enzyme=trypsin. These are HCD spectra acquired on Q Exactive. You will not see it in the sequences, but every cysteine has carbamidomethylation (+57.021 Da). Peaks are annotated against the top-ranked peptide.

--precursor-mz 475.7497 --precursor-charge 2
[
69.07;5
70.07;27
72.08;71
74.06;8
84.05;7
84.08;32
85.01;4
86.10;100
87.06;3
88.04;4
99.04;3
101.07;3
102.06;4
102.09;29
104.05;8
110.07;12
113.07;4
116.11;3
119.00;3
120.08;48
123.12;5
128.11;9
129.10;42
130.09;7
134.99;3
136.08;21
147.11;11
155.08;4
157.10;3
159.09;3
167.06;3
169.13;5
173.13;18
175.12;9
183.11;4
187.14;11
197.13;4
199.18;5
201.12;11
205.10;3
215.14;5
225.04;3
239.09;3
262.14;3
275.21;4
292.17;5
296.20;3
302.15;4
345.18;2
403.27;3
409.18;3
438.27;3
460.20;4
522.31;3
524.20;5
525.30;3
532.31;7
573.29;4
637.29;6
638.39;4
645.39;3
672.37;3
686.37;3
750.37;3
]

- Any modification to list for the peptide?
  Yes, it is modified: oxidation on M6.

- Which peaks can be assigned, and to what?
  m/z 147.11: y1+
m/z 262.14: y2+
m/z 409.18: y3+
m/z 524.20: y4+
m/z 637.29: y5+
m/z 750.37: y6+
m/z 201.12: b2+
m/z 129.10: y1-H2O+
m/z 130.09: y1-NH3+
m/z 345.18: y3-CH4SO+
m/z 460.20: y4-CH4SO+
m/z 573.29: y5-CH4SO+
m/z 686.37: y6-CH4SO+
m/z 183.11: b2-H2O+
m/z 296.20: b3-H2O+
m/z 173.13: a2+
m/z 72.08: V immonium
m/z 74.06: T immonium
m/z 84.08: K-NH3 immonium
m/z 86.10: L/I immonium
m/z 88.04: D immonium
m/z 104.05: M immonium

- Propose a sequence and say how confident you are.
  1. VTILDM(ox)DK (99%)

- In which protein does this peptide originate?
  Hydrazine synthase subunit beta (kuste2859, Q1Q0T4, Kuenenia stuttgartiensis), residues 312 to 319 (shared; other genes: 2).

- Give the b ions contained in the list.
  b2.

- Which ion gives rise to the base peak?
  The ion L/I immonium gives the peak at m/z 86.10; it corresponds to the immonium ion of leucine or isoleucine.

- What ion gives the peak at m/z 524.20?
  The peak at m/z 524.20 is assigned to y4+, which represents the last 4 residues (DMDK), charge 1+.